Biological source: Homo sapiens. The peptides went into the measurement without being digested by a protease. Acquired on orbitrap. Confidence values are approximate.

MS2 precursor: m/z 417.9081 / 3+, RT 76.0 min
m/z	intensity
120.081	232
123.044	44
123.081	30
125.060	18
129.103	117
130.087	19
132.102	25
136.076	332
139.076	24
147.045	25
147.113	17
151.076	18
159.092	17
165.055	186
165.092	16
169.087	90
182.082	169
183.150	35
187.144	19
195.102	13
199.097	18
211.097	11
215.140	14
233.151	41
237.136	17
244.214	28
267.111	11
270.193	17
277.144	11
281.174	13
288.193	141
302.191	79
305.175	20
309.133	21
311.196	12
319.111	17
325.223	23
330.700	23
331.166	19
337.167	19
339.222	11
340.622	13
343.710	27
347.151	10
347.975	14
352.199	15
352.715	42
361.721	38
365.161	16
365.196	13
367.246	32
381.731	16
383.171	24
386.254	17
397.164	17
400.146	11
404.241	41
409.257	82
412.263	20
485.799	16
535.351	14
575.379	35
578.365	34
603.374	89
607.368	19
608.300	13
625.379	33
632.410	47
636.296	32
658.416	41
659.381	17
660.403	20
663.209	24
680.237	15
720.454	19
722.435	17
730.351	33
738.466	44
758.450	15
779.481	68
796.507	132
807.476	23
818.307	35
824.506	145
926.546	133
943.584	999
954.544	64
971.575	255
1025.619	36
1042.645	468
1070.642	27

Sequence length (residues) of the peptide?
It contains 9 residues.

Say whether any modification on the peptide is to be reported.
No, none to report.

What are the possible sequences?
KRHRVFFVY
Confidence in the match: 0.99
Also possible: none in contention

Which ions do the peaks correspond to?
y1 at 182.082; b4 at 578.365; b5++ at 339.222; b6 at 824.506; b7 at 971.575; b8 at 1070.642; b4-NH3++ at 281.174; b5-NH3 at 660.403; b6-NH3 at 807.476; b6-NH3++ at 404.241; b7-NH3 at 954.544; a6 at 796.507; a7 at 943.584; a8 at 1042.645; imm F at 120.081; imm Y at 136.076

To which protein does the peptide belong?
Protein disulfide-isomerase TMX3 (TMX3, Q96JJ7), residues 148 to 156.

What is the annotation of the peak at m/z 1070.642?
Peak m/z 1070.642 -> b8: the first 8 residues (KRHRVFFV), charge 1+.

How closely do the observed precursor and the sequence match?
Calculation gives m/z 417.9085, hence an error of -0.9 ppm.